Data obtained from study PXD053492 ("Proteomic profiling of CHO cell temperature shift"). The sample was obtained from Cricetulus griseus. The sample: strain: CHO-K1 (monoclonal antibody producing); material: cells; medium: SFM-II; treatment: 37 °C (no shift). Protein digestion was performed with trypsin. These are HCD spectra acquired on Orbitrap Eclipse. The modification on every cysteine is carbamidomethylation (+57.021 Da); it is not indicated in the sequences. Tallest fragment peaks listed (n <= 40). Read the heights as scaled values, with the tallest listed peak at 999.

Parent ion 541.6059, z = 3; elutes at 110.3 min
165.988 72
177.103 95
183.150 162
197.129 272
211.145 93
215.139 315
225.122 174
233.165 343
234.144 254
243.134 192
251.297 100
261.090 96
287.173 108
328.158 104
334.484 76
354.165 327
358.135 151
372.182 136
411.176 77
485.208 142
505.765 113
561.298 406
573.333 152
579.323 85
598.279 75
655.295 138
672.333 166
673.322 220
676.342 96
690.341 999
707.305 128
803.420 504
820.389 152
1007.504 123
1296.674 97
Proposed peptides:
* ELEMIGFIENNVSK (confidence 99%)
Elemental formula: C71H115N17O24S
Precursor mass error: -3.9 ppm
Explained intensity: 61%
Cleavages seen: 6 of 13
Neutral mass: 1621.796 Da
Order not shown by the fragments: E1-L2, E3-G6, N10-V12, S13-K14
What each peak is:
215.139: a2+
225.122: b2-H2O+
234.144: y2+
243.134: b2+
261.090: internal EM
354.165: b3-H2O+
358.135: internal ENN
485.208: b4-H2O+
561.298: y5+
672.333: y6-H2O+
673.322: b6+
690.341: y6+
803.420: y7+
820.389: b7+